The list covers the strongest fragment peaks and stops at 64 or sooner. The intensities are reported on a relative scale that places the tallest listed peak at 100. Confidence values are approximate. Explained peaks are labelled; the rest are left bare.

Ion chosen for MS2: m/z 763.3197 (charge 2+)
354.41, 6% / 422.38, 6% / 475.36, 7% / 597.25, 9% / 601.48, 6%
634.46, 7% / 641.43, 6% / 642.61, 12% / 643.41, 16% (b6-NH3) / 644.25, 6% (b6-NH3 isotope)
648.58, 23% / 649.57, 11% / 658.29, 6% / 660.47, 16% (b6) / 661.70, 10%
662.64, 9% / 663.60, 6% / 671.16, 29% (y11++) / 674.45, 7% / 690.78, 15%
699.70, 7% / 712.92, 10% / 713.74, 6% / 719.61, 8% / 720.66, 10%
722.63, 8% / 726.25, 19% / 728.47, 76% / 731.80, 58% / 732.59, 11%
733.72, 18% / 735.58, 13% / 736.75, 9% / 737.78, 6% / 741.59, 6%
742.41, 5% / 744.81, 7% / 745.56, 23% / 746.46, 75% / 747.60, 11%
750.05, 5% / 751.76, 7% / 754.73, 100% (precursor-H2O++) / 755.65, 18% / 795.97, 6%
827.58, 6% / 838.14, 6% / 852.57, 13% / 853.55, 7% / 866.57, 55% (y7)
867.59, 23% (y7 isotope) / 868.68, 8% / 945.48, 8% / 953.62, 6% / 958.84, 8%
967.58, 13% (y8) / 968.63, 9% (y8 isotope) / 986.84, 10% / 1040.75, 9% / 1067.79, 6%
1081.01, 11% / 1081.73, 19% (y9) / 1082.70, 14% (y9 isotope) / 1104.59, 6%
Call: GQC(cam)VNTPGDFEC(pam)K
Confidence: unlikely
Other possibilities: none

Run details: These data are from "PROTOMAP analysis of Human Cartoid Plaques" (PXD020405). The sample material stems from Homo sapiens. Experimental condition: material: carotid atherosclerotic plaque tissue; clinical group: carotid atherosclerosis; method: SDS-PAGE in-gel tryptic digest, label-free LC-MS/MS; fraction: gel band 2. Proteolysis: trypsin. The peptide ions were fragmented by CID. Fragment tolerance: 0.5 m/z.